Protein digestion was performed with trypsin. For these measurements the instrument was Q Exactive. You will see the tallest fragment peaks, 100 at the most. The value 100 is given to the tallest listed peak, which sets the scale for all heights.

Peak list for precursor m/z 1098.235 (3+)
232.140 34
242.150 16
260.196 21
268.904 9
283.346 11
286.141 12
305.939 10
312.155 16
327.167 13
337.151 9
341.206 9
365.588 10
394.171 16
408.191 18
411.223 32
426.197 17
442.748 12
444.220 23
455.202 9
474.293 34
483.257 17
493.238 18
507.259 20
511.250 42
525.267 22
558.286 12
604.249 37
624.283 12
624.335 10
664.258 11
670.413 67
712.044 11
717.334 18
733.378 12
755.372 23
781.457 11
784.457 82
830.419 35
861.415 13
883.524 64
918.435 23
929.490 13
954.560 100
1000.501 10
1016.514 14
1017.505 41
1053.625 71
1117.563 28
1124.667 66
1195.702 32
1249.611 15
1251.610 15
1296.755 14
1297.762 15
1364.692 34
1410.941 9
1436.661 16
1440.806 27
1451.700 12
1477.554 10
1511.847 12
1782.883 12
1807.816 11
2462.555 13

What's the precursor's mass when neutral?
3291.683 Da, i.e. (m/z − 1.00728) × 3.

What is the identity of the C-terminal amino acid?
Residue: lysine (K).

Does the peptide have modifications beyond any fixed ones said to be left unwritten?
Yes (carbamidomethylation on C16).

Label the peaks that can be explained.
260.196 -> y2 +IK; 474.293 -> y4 +DV; 670.413 -> y6 +PV; 784.457 -> y7 +N; 883.524 -> y8 +V; 954.560 -> y9 +A; 1053.625 -> y10 +V; 1124.667 -> y11 +A; 1195.702 -> y12 +A; 1296.755 -> y13 +T; 1440.806 -> y15 +GS; 1511.847 -> y16 +A; 286.141 -> b3 +GVE; 511.250 -> b6 +GPA; 755.372 -> b8 +PF; 918.435 -> b9 +Y; 1017.505 -> b10 +V; 1251.610 -> b12 +SF; 1364.692 -> b13 +I; 493.238 -> b6-H2O; 483.257 -> a6; 242.150 -> int. LAG; 312.155 -> int. PVD; 408.191 -> int. PFY; 411.223 -> int. PVDV; 426.197 -> int. NPVD; 507.259 -> int. PFYV; 1297.762 -> y13 M+1

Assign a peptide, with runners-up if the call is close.
GVEGPAPFYVSFISGC[Carbamidomethyl]LAGSTAAVAVNPVDVIK
Probability: 99%
Other candidates: -